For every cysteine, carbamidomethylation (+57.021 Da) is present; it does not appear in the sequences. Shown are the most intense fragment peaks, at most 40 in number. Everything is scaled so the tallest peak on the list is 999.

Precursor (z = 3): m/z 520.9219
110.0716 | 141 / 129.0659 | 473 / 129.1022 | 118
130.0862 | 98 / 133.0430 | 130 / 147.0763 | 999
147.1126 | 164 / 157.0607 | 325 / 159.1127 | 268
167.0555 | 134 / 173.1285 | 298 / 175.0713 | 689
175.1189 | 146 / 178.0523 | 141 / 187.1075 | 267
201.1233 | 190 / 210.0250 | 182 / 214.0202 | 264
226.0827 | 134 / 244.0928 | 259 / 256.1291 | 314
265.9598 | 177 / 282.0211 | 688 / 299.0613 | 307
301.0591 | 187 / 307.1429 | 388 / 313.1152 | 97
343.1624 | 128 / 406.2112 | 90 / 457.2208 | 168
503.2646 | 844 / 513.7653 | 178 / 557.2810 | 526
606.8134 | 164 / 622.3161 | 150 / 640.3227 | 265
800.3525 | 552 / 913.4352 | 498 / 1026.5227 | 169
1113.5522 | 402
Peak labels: 110.0716 (imm H) | 129.1022 (y1-H2O) | 130.0862 (y1-NH3) | 133.0430 (imm C(cam)) | 147.0763 (a2) | 147.1126 (y1) | 157.0607 (b2-H2O) | 159.1127 (int. SV-CO) | 173.1285 (int. SL-CO) | 175.0713 (b2) | 187.1075 (int. SV) | 201.1233 (int. SL) | 244.0928 (b3-H2O) | 307.1429 (y2) | 406.2112 (y3) | 457.2208 (y7++) | 503.2646 (y4) | 513.7653 (y8++) | 557.2810 (y9++) | 606.8134 (y10++) | 640.3227 (y5) | 800.3525 (y6) | 913.4352 (y7) | 1026.5227 (y8) | 1113.5522 (y9)
Peptide matches:
* SSSSVSLLCHPVCK: 0.99
Mods: only the fixed ones | Mass error: +0.2 ppm | Matched intensity: 70% | Backbone bonds with an ion: 11 of 13 | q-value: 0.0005 | Measured neutral mass: 1559.744 Da | Order not fixed by the main ion series: none

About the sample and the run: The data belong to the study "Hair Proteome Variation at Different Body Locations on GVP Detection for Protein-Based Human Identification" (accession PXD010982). Biological source: Homo sapiens. Single hairs solubilised by ultrasonication in DTT/ammonium bicarbonate/sodium dodecanoate, alkylated, detergent removed by ethyl acetate extraction, spin-filter concentrated, trypsin digested; nano-LC C18 107-min gradient, Q Exactive Plus, positive mode, data-dependent top-10 HCD. The protein sample was treated with trypsin for digestion. The method of fragmentation was HCD.